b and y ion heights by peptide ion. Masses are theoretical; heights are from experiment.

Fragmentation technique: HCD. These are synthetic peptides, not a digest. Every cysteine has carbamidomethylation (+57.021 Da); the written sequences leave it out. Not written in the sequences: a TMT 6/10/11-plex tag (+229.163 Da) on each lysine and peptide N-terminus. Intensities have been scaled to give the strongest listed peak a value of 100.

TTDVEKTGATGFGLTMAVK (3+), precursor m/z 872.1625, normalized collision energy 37
331.2179 24 b1
376.2757 100 y1
432.2656 9 b2
475.3441 28 y2
546.3813 33 y3
547.2925 88 b3
566.8344 7 b6^2
617.3582 6 b7^2
645.8689 11 b8^2
646.3609 26 b4
677.4218 18 y4
681.3875 12 b9^2
731.9113 6 b10^2
760.4221 14 b11^2
775.4035 26 b5
778.4694 16 y5
833.9562 8 b12^2
862.4670 22 b13^2
891.5535 2 y6
919.0090 7 b14^2
948.5750 12 y7
969.5328 6 b15^2
1034.5974 4 y16^2
1095.6433 4 y8
1132.6614 5 b6
1152.6648 4 y9
1233.7091 3 b7
1253.7125 3 y10
1290.7306 4 b8
1361.7677 2 b9
1381.7711 2 y12
1482.8187 3 y13

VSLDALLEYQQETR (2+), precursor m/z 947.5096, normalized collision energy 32
175.1190 19 y1
276.1666 44 y2
329.2386 72 b1
405.2092 6 y3
416.2707 29 b2
529.3547 20 b3
533.2678 6 y4
644.3817 100 b4
661.3264 7 y5
715.4188 27 b5
824.3897 30 y6
828.5028 34 b6
941.5869 26 b7
953.4323 16 y7
1066.5164 16 y8
1070.6295 24 b8
1179.6005 8 y9
1233.6929 6 b9
1250.6376 33 y10
1361.7513 4 b10
1365.6644 9 y11
1478.7485 3 y12
1489.8099 1 b11
1565.7805 9 y13
1618.8525 1 b12

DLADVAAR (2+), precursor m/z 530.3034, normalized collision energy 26
175.1190 26 y1
246.1561 1 y2
317.1932 2 y3
345.1971 11 b1
416.2616 100 y4
458.2812 4 b2
529.3184 2 b3
531.2885 7 y5
602.3256 4 y6
644.3453 97 b4
715.4097 10 y7
743.4137 10 b5
814.4508 17 b6
885.4879 16 b7

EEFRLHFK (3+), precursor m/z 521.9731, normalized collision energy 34
330.7052 24 y3^2
359.2128 16 b1
376.2757 42 y1
387.2472 9 y4^2
396.2161 46 b4^2
452.7581 6 b5^2
465.2978 4 y5^2
488.2554 55 b2
521.2876 48 b6^2
523.3442 66 y2
538.8320 100 y6^2
594.8218 10 b7^2
603.3533 23 y7^2
635.3238 7 b3
660.4031 28 y3
773.4871 14 y4

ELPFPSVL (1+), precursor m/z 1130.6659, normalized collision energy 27
359.2128 23 b1
415.2551 27 y4
472.2969 100 b2
569.3496 8 b3
659.3763 37 y6
716.4180 88 b4
772.4603 12 y7
900.5028 9 b6
999.5712 38 b7

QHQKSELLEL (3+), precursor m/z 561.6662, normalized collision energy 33
132.1019 15 y1
248.1475 3 b2^2
261.1445 7 y2
312.1768 7 b3^2
358.2288 4 b1
374.2286 3 y3
490.8057 15 b4^2
495.2877 7 b2
534.3217 7 b5^2
598.8430 73 b6^2
655.3851 100 b7^2
711.9271 66 b8^2
776.4484 39 b9^2

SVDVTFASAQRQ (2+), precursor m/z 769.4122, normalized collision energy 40
147.0764 10 y1
303.1775 8 y2
317.2022 47 b1
416.2707 15 b2
431.2361 8 y3
502.2732 6 y4
531.2976 100 b3
589.3052 6 y5
630.3660 27 b4
660.3423 8 y6
696.3777 7 b11^2
731.4137 39 b5
807.4108 8 y7
878.4821 16 b6
908.4584 11 y8
949.5192 14 b7
1007.5269 30 y9
1036.5513 6 b8
1107.5884 2 b9
1122.5538 10 y10
1221.6222 5 y11

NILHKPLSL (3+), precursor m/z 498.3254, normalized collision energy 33
110.0706 13 imm. H
132.1019 1 y1
219.1339 5 y2
332.2180 2 y3
344.2131 4 b1
354.2237 12 b4^2
429.2708 20 y4
457.2972 15 b2
462.2974 2 y6^2
532.8527 100 b5^2
570.3813 18 b3
637.9211 1 b7^2
707.4402 3 b4
786.5287 5 y5
923.5876 1 y6

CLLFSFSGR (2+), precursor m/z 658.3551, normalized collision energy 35
175.1190 65 y1
232.1404 14 y2
319.1725 13 y3
390.2009 100 b1
466.2408 11 y4
503.2849 57 b2
553.2729 22 y5
616.3690 72 b3
700.3413 34 y6
763.4374 38 b4
813.4254 30 y7
850.4694 30 b5
926.5094 30 y8
997.5378 9 b6
1084.5698 9 b7
1141.5913 10 b8

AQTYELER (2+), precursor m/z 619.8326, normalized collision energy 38
175.1190 100 y1
301.2073 26 b1
304.1616 5 y2
417.2456 26 y3
429.2659 17 b2
530.3136 21 b3
546.2882 2 y4
693.3769 12 b4
709.3515 3 y5
810.3992 4 y6
822.4195 30 b5
935.5035 8 b6
938.4578 5 y7
1064.5461 8 b7

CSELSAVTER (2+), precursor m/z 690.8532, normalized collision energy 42
175.1190 100 y1
304.1616 7 y2
390.2009 21 b1
405.2092 8 y3
477.2329 10 b2
504.2776 3 y4
575.3148 4 y5
606.2755 46 b3
662.3468 7 y6
719.3596 23 b4
775.4308 16 y7
806.3916 34 b5
877.4287 32 b6
904.4734 5 y8
976.4971 10 b7
991.5055 8 y9

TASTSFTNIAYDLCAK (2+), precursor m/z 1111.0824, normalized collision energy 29
331.2179 20 b1
376.2757 40 y1
402.2550 30 b2
447.3128 30 y2
489.2870 30 b3
590.3347 20 b4
607.3435 40 y3
677.3668 30 b5
720.4276 100 y4
824.4351 30 b6
835.4545 40 y5
925.4828 30 b7
998.5178 40 y6
1039.5258 50 b8
1069.5549 80 y7
1152.6099 70 b9
1182.6390 10 y8
1223.6470 30 b10
1296.6819 20 y9
1386.7102 20 b11
1397.7296 30 y10
1501.7372 50 b12
1631.8301 20 y12